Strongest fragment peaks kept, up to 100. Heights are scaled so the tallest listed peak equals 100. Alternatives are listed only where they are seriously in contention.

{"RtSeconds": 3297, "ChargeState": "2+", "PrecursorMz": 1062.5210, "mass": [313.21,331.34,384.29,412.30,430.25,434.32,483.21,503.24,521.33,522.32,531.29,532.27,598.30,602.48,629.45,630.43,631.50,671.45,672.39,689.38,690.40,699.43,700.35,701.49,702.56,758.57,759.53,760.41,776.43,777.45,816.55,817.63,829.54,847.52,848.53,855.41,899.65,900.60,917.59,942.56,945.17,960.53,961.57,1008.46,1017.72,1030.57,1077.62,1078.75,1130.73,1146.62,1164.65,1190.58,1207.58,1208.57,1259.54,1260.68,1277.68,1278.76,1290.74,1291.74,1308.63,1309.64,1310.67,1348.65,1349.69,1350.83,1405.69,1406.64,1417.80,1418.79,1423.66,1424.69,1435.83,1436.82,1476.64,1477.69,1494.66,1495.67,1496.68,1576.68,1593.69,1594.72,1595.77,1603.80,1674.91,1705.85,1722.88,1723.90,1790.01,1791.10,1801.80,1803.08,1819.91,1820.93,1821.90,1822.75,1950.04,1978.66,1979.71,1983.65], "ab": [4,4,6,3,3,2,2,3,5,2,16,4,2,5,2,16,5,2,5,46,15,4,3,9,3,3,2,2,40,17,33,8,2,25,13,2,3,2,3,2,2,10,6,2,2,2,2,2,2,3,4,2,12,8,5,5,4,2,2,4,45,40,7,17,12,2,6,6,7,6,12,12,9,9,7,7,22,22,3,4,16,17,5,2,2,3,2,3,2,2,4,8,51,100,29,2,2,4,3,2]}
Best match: (+304.21)-PEVADTC(+57.02)SLASPASVC(+57.02)R
Match probability: 99%
Chemical formula: C80[13C]7H146N25[15N]O31S2
Precursor mass error: -0.9 ppm
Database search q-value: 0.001
From protein: Leukotriene A-4 hydrolase (Lta4h, P30349)
Residues: 2-18
Measured neutral mass: 2123.027 Da
Fragment matches:
434.32: y(3)
521.33: y(4)
689.38: y(6)
776.43: y(7)
847.52: y(8)
960.53: y(9)
1207.58: y(11)
1308.63: y(12)
1423.66: y(13)
1494.66: y(14)
1593.69: y(15)
1722.88: y(16)
531.29: b(2)
630.43: b(3)
701.49: b(4)
816.55: b(5)
917.59: b(6)
1077.62: b(7)
1164.65: b(8)
1277.68: b(9)
1348.65: b(10)
1435.83: b(11)
1603.80: b(13)
1790.01: b(15)
1950.04: b(16)
671.45: y(6)-H2O
672.39: y(6)-NH3
829.54: y(8)-H2O
942.56: y(9)-H2O
1030.57: y(10)-NH3
1190.58: y(11)-NH3
1290.74: y(12)-H2O
1405.69: y(13)-H2O
1406.64: y(13)-NH3
1476.64: y(14)-H2O
1477.69: y(14)-NH3
1576.68: y(15)-NH3
1705.85: y(16)-NH3
899.65: b(6)-H2O
1146.62: b(8)-H2O
1417.80: b(11)-H2O
602.48: a(3)
522.32: y(4) M+1
532.27: b(2) M+1
631.50: b(3) M+1
690.40: y(6) M+1
702.56: b(4) M+1
777.45: y(7) M+1
817.63: b(5) M+1
848.53: y(8) M+1
961.57: y(9) M+1
1208.57: y(11) M+1
1278.76: b(9) M+1
1309.64: y(12) M+1
1349.69: b(10) M+1
1418.79: b(11)-H2O M+1
1424.69: y(13) M+1
1436.82: b(11) M+1
1495.67: y(14) M+1
1594.72: y(15) M+1
1723.90: y(16) M+1
1791.10: b(15) M+1

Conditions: The material is from Rattus rattus. Digested with trypsin. Acquired on LTQ Orbitrap Velos with CID. MS2 resolution: low (0.5 m/z tolerance).